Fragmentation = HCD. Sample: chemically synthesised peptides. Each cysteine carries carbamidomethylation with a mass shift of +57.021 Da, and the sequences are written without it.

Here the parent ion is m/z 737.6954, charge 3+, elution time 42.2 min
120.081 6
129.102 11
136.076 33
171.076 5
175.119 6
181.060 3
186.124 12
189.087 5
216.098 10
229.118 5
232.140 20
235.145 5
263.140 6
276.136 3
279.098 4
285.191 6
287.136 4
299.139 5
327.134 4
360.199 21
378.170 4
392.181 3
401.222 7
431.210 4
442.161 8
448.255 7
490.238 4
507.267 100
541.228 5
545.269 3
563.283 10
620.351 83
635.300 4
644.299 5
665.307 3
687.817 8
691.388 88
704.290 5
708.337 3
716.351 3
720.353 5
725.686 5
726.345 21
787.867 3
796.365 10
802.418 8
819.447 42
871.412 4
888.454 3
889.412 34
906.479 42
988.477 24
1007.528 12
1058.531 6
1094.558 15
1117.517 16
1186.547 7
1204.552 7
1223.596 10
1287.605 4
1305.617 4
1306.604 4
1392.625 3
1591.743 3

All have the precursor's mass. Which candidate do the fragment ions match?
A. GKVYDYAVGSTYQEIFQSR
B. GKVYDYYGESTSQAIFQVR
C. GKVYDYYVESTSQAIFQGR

Answer: C, GKVYDYYVESTSQAIFQGR. Ion matches (b and y): 6 for A, 7 for B and 22 for C.

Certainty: secure
Peak identities: 175.119 (y1 +R), 232.140 (y2 +G), 360.199 (y3 +Q), 507.267 (y4 +F), 620.351 (y5 +I), 691.388 (y6 +A), 819.447 (y7 +Q), 906.479 (y8 +S), 1007.528 (y9 +T), 1094.558 (y10 +S), 1223.596 (y11 +E), 186.124 (b2 +GK), 285.191 (b3 +V), 448.255 (b4 +Y), 563.283 (b5 +D), 726.345 (b6 +Y), 889.412 (b7 +Y), 988.477 (b8 +V), 1117.517 (b9 +E), 1204.552 (b10 +S), 1392.625 (b12 +TS), 796.365 (b14^2 +QA), 490.238 (y4-NH3), 802.418 (y7-NH3), 545.269 (b5-H2O), 708.337 (b6-H2O), 1186.547 (b10-H2O), 644.299 (b11-H2O^2), 687.817 (b12-H2O^2), 171.076 (internal ST-H2O), 189.087 (internal ST), 216.098 (internal SQ), 229.118 (internal VE), 235.145 (internal VY-CO), 263.140 (internal VY), 276.136 (internal FQ), 279.098 (internal YD), 287.136 (internal SQA), 299.139 (internal YY-CO), 327.134 (internal YY), 392.181 (internal YVE), 442.161 (internal YDY), 541.228 (internal VYDY), 120.081 (imm F), 136.076 (imm Y)